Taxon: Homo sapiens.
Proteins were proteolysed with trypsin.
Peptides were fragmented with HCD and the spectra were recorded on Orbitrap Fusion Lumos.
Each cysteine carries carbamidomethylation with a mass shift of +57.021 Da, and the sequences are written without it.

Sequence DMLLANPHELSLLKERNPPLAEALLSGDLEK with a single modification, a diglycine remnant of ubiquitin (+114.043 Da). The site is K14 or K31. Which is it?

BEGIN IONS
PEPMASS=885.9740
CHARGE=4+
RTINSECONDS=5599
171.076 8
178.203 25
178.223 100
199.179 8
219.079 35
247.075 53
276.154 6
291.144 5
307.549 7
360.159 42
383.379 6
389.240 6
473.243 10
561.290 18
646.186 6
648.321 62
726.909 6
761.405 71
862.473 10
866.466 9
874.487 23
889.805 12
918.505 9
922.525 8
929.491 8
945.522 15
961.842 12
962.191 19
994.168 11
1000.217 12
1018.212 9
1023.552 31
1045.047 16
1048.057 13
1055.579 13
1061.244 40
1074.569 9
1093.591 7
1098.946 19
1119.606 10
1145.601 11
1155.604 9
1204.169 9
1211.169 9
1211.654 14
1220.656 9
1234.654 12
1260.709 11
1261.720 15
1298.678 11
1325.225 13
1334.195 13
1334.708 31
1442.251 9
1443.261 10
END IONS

For y5 at 561.290, y6 at 648.321 and y8 at 874.487, K14 gives a match and placement on K31 gives none. site: K14 | peptide: DMLLANPHELSLLK(gg)ERNPPLAEALLSGDLEK.

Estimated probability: 0.99
Matched peaks:
- 219.079: a2
- 247.075: b2
- 276.154: y2
- 360.159: b3
- 389.240: y3
- 473.243: b4
- 561.290: y5
- 648.321: y6
- 726.909: y14^2
- 761.405: y7
- 874.487: y8
- 889.805: b23^3
- 945.522: y9
- 1023.552: y27^3
- 1045.047: b17^2
- 1061.244: y28^3
- 1074.569: y10
- 1098.946: y29^3
- 1145.601: y11
- 1204.169: y21^2
- 1260.709: y22^2
- 1298.678: b22^2
- 1325.225: y23^2
- 1334.195: b23^2
- 1334.708: b23^2 iso1